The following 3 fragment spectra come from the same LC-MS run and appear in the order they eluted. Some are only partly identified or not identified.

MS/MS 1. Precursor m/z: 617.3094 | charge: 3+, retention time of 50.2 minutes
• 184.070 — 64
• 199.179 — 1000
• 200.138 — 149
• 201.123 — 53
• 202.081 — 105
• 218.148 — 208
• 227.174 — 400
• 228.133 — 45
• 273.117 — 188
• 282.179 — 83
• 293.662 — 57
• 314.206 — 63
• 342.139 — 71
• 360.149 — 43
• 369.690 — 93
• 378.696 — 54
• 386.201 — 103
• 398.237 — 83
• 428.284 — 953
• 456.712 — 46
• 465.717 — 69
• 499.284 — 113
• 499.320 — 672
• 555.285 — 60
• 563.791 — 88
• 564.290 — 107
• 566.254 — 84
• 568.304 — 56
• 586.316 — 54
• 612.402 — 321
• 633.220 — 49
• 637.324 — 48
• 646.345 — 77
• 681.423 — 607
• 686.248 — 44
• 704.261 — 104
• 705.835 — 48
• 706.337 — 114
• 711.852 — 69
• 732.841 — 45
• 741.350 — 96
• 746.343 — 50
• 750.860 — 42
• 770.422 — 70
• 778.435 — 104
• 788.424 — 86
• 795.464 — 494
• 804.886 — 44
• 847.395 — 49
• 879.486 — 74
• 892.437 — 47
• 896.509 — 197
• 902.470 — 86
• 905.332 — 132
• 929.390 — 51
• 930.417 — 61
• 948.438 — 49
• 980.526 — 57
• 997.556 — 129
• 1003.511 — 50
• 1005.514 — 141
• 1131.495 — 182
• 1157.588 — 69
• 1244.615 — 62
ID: no reliable match

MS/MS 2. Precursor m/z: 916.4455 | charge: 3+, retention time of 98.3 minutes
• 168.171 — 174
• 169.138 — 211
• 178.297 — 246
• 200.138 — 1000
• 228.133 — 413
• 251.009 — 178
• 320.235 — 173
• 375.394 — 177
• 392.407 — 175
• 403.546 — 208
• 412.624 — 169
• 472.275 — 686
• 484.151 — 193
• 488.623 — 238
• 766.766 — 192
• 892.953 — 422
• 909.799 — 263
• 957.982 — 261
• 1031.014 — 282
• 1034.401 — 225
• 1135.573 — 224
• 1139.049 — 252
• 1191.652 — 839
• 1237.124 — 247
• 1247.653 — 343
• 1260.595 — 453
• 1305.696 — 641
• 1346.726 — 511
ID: NIDQSEFEGFSFVNSEFLK(+57.02)PEVK (confidence 20%) or NIDQSEFEGFSFVNSE(+57.02)FLKPEVK (confidence 15%)
The site of the modification is ambiguous.
Ions assigned, taking the likeliest candidate:
• 168.171 — 174 <?>
• 169.138 — 211 <?>
• 178.297 — 246 <?>
• 200.138 — 1000 <a2+>
• 228.133 — 413 <b2+>
• 251.009 — 178 <?>
• 320.235 — 173 <?>
• 375.394 — 177 <?>
• 392.407 — 175 <?>
• 403.546 — 208 <?>
• 412.624 — 169 <?>
• 472.275 — 686 <y4+>
• 484.151 — 193 <?>
• 488.623 — 238 <?>
• 766.766 — 192 <?>
• 892.953 — 422 <y15++>
• 909.799 — 263 <?>
• 957.982 — 261 <?>
• 1031.014 — 282 <y17++>
• 1034.401 — 225 <?>
• 1135.573 — 224 <?>
• 1139.049 — 252 <y19++>
• 1191.652 — 839 <?>
• 1237.124 — 247 <?>
• 1247.653 — 343 <y10+>
• 1260.595 — 453 <y21++>
• 1305.696 — 641 <?>
• 1346.726 — 511 <y11+>

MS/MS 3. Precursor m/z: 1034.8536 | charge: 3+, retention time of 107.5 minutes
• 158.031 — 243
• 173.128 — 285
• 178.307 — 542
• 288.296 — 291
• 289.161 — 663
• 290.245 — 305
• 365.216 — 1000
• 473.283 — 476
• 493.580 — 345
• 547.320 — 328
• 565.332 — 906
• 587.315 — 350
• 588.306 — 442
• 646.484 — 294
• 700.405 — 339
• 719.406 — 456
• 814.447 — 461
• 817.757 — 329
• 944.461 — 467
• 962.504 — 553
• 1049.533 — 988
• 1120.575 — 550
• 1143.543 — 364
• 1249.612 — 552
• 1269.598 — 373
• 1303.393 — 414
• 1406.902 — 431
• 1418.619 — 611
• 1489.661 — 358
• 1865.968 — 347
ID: TVPPAVPGVTFLSGGQSEEEASFN(+0.98)LNAINR (confidence 35%) or TVPPAVPGVTFLSGGQSEEEASFNLN(+0.98)AINR (confidence 15%)
The site of the modification is ambiguous.
Ions assigned, taking the likeliest candidate:
• 158.031 — 243 <?>
• 173.128 — 285 <a2+>
• 178.307 — 542 <?>
• 288.296 — 291 <?>
• 289.161 — 663 <y2+>
• 290.245 — 305 <?>
• 365.216 — 1000 <VPPA internal>
• 473.283 — 476 <y4+>
• 493.580 — 345 <?>
• 547.320 — 328 <b6-H2O+>
• 565.332 — 906 <b6+>
• 587.315 — 350 <y5+>
• 588.306 — 442 <?>
• 646.484 — 294 <?>
• 700.405 — 339 <y6+>
• 719.406 — 456 <b8+>
• 814.447 — 461 <?>
• 817.757 — 329 <?>
• 944.461 — 467 <?>
• 962.504 — 553 <y8+>
• 1049.533 — 988 <y9+>
• 1120.575 — 550 <y10+>
• 1143.543 — 364 <?>
• 1249.612 — 552 <y11+>
• 1269.598 — 373 <y24++>
• 1303.393 — 414 <?>
• 1406.902 — 431 <?>
• 1418.619 — 611 <?>
• 1489.661 — 358 <?>
• 1865.968 — 347 <?>

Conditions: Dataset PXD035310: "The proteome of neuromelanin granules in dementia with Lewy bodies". Sample organism: Homo sapiens. enzyme=trypsin. Spectra from Orbitrap Fusion Lumos, fragmentation method HCD.